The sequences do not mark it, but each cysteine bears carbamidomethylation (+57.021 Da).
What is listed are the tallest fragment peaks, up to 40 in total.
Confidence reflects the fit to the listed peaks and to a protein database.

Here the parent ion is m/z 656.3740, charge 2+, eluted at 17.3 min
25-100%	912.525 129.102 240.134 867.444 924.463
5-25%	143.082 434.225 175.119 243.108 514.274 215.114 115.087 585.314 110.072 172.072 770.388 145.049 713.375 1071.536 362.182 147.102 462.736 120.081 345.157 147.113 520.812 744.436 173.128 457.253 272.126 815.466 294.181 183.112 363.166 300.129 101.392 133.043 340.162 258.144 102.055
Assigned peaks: y(1) +R 175.119, y(8) 744.436, y(9) +A 815.466, y(10) +P 912.525, y(11)(2+) +K 520.812, b(2) +AA 143.082, b(3) +E 272.126, a(2) 115.087, Imm-E 102.055
Best match: AAEKPASAAGAVLR
Confidence in the match: highly likely, 90%
Modified residues: none; Monoisotopic mass: 1310.7306 Da; Precursor mass error: +2.1 ppm; Matched intensity: 30%; Backbone bonds with an ion: 6 of 13; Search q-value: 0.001; Protein: Cilia- and flagella-associated protein 46 (CFAP46, A8ICS9); Protein's organism: Chlamydomonas reinhardtii; Neutral mass: 1310.733 Da; Residues whose order the peaks leave open: S7-L13
Probably mixed in: GGGAFGPGGAAGPGQR (2+), giving b(3) 172.072, b(4) 243.108, y(4) 457.253, y(5) 514.274, y(6) 585.314, y(9) 770.388, y(10) 867.444, y(11) 924.463, y(12) 1071.536

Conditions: Sample from Chlamydomonas reinhardtii. Protease for the digest: trypsin. The instrument was Q Exactive HF, and the fragmentation method was HCD.